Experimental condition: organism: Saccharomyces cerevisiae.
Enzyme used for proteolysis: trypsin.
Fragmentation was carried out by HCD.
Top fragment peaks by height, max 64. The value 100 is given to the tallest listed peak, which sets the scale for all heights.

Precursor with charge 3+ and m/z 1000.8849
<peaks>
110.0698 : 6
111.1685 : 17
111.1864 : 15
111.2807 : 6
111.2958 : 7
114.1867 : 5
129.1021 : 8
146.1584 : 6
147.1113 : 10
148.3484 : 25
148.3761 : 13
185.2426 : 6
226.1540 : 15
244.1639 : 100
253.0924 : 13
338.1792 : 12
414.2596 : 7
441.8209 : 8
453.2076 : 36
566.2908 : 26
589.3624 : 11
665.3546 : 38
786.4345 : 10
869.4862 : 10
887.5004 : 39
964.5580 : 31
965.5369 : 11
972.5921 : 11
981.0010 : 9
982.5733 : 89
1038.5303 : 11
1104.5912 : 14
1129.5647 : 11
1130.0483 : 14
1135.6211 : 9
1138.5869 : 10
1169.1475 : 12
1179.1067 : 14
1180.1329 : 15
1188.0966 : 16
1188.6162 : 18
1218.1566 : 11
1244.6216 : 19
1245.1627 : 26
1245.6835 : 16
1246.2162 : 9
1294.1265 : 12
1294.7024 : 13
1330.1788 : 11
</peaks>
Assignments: imm(H) (110.0698) | y1-H2O (129.1021) | y1 (147.1113) | y2-H2O (226.1540) | y2 (244.1639) | b3 (338.1792) | y4 (414.2596) | b4 (453.2076) | b5 (566.2908) | y11^2+ (589.3624) | b6 (665.3546) | b17^2+ (981.0010) | y20^2+ (1104.5912) | b20-H2O^2+ (1129.5647) | b20-NH3^2+ (1130.0483) | b20^2+ (1138.5869) | b21-H2O^2+ (1179.1067) | b21^2+ (1188.0966) | y22^2+ (1218.1566)
Top candidate: SLHDIVKPEDFVLNSEHLTTVLVAVPK, 90%
Chemical formula: C137H222N34O41; Precursor error: -0.1 ppm; Intensity explained: 43%; Cleavages seen: 12 of 26; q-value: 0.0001